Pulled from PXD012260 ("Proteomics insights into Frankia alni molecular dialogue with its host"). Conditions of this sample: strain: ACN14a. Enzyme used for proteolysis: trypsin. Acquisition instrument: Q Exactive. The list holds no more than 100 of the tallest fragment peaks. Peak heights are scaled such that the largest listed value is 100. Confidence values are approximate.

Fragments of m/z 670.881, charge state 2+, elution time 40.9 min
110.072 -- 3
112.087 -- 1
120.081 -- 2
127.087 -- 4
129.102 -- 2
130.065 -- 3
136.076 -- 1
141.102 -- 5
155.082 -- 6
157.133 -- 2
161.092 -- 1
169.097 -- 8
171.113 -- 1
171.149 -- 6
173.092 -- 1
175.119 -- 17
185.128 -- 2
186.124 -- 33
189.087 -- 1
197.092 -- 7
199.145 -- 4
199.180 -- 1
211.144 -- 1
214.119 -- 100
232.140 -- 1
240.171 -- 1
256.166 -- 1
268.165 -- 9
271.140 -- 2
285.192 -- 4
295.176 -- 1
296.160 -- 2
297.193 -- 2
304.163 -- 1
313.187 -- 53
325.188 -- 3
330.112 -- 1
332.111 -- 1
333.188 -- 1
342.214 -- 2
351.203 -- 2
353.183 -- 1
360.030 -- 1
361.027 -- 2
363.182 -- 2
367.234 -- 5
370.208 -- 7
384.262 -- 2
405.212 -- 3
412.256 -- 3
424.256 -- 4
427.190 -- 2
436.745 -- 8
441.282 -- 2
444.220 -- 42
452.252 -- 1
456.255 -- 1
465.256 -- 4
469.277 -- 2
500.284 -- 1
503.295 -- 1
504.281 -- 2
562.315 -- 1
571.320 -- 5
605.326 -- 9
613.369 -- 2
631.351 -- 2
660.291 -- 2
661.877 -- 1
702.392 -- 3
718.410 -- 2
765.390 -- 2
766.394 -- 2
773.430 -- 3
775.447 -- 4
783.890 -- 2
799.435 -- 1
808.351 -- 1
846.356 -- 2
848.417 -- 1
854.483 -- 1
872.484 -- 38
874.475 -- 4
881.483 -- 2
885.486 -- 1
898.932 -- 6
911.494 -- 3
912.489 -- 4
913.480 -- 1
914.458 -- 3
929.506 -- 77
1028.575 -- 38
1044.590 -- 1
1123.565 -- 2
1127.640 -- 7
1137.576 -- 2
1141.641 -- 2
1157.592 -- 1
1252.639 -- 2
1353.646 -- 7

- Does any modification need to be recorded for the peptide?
  No modification to report.

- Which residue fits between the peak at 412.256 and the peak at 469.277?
  Between the peaks lies a gap of 57.021, matching glycine (G), for which the residue mass is 57.021.

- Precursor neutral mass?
  1339.747 Da = 2 × (m/z − 1.00728).

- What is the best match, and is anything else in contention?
  VNVVGPGLTVTER (almost certain, 99%)

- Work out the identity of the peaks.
  112.09 immonium R-NH3, 127.09 internal GP-CO, 155.08 internal GP, 171.11 internal GL, 171.15 internal VV-CO, 175.12 y1, 186.12 a2, 197.09 b2-NH3, 199.15 internal VV, 214.12 b2, 256.17 internal VVG, 268.17 internal PGL, 285.19 a3, 295.18 b3-H2O, 296.16 b3-NH3, 304.16 y2, 313.19 b3, 325.19 internal GPGL, 370.21 internal NVVG, 384.26 a4, 405.21 y3, 412.26 b4, 436.75 y8²⁺, 441.28 a5, 452.25 b5-NH3, 456.26 y9-H2O²⁺, 465.26 y9²⁺, 469.28 b5, 504.28 y4, 605.33 y5, 661.88 parent-H2O²⁺, 718.41 y6, 872.48 y8, 911.49 y9-H2O, 929.51 y9, 1028.58 y10, 1127.64 y11
Likely interfering peptide: NVTELRPAPWADTDPGDR, 3+, precursor 670.66. Ions: 444.22 y4, 660.29 y6, 846.36 y8, 881.48 b8